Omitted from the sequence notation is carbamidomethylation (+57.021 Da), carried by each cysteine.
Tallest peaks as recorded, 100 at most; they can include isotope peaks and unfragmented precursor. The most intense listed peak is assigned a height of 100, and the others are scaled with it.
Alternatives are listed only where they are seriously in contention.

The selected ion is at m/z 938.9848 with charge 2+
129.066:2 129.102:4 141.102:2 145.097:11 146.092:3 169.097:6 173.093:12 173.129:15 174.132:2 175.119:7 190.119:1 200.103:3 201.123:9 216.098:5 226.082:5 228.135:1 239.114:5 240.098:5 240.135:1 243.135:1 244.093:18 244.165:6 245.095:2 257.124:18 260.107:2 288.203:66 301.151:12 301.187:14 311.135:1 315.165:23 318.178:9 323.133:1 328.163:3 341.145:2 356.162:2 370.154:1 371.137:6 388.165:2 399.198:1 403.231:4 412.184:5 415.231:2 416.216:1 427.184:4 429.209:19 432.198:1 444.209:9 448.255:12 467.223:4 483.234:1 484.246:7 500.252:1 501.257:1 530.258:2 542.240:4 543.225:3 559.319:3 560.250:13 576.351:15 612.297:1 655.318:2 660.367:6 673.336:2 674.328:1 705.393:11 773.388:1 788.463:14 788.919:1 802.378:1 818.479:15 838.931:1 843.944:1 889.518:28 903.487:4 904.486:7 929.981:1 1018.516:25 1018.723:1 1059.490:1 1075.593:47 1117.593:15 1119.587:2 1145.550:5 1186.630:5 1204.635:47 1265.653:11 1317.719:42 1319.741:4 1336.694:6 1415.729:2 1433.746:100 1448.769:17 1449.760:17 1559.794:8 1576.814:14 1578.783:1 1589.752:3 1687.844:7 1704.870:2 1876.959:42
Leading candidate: TAQQMLEWALEKFGPK
Match probability: 0.99
Monoisotopic mass: 1875.9553 Da; Matched intensity: 52%; Backbone bonds with an ion: 13 of 15; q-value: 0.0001; Protein's organism: Nitrososphaera viennensis
Ion assignments:
y1-H2O 129.102
a2 145.097
b2 173.093
internal AQ 200.103
internal LE 243.135
y2 244.165
internal QQ 257.124
internal QM 260.107
b3 301.151
y3 301.187
internal AQQ 328.163
internal QQM 388.165
b4-NH3 412.184
b4 429.209
y4 448.255
internal LEWA 500.252
b5-H2O 542.240
b5-NH3 543.225
y5-NH3 559.319
b5 560.250
y5 576.351
b6-H2O 655.318
b6 673.336
y6 705.393
y13++ 788.919
b7 802.378
y7 818.479
y14-H2O++ 843.944
y8 889.518
precursor-H2O++ 929.981
b9 1059.490
y9 1075.593
y10-H2O 1186.630
y10 1204.635
y11 1317.719
y12 1448.769
y12 isotope 1449.760
y13-NH3 1559.794
y13 1576.814
y14-NH3 1687.844
y14 1704.870
precursor 1876.959

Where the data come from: In terms of species, the sample is from Nitrososphaera viennensis EN76. Recorded for this sample: strain: EN76; material: cells; treatment: copper limitation (TETA chelator); time: 13 days; extract: TRIzol protein extract. Proteins were proteolysed with trypsin. The experiment used Q Exactive Plus as its mass spectrometer. Processing: isotope clusters collapsed and converted to charge 1; other peaks left as measured.